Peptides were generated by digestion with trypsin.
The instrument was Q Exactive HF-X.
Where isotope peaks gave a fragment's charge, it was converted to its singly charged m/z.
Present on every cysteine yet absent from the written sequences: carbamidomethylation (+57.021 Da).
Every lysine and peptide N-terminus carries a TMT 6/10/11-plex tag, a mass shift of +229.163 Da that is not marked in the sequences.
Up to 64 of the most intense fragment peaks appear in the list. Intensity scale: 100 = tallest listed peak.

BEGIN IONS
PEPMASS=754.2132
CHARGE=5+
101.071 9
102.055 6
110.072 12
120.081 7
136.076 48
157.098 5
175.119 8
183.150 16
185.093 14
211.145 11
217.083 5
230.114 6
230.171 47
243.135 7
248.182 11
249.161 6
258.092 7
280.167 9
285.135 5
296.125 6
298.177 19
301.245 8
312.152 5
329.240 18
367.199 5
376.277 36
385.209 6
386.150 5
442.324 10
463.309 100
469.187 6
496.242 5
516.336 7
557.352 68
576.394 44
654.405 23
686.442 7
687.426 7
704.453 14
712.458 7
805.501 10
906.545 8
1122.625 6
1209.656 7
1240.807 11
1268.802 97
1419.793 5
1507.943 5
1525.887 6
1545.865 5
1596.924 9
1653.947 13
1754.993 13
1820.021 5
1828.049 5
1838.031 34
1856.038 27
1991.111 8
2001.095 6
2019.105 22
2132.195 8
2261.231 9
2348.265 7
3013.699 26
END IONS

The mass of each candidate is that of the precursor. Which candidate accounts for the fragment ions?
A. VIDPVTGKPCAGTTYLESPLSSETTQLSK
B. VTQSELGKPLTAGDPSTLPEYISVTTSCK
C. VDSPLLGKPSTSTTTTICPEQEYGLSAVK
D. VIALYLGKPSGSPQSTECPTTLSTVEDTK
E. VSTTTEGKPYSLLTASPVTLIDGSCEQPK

Choose A, VIDPVTGKPCAGTTYLESPLSSETTQLSK. Per candidate, the matched b and y ions number 23 for A, 3 for B, 3 for C, 3 for D and 2 for E.

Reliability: very high
Identified fragments: 463.309 = y2, 1268.802 = b8, 557.352 = b3, 136.076 = imm Y, 230.171 = tag ion, 576.394 = y3, 376.277 = y1, 1838.031 = b14-H2O, 1856.038 = b14, 654.405 = b4, 2019.105 = b15, 298.177 = internal PVT, 329.240 = b1, 183.150 = internal PL-CO, 704.453 = y4, 185.093 = internal SP, 1653.947 = b12, 1754.993 = b13, 1240.807 = a8, 211.145 = internal PL, 442.324 = b2, 805.501 = y5, 280.167 = internal PVT-H2O, 1596.924 = b11, 101.071 = imm Q, 2261.231 = b17, 2132.195 = b16, 906.545 = y6, 301.245 = a1, 1991.111 = a15, 258.092 = internal PC, 2348.265 = b18, 712.458 = internal PVTGK, 516.336 = internal TGK, 687.426 = y4-NH3, 243.135 = internal LE, 1209.656 = y9, 686.442 = y4-H2O, 1122.625 = y8, 2001.095 = b15-H2O, 230.114 = internal TQ, 102.055 = imm E, 1525.887 = b10, 385.209 = internal SPLS, 1828.049 = a14, 1419.793 = y11, 386.150 = internal PCAG, 217.083 = internal ES, 157.098 = internal SP-CO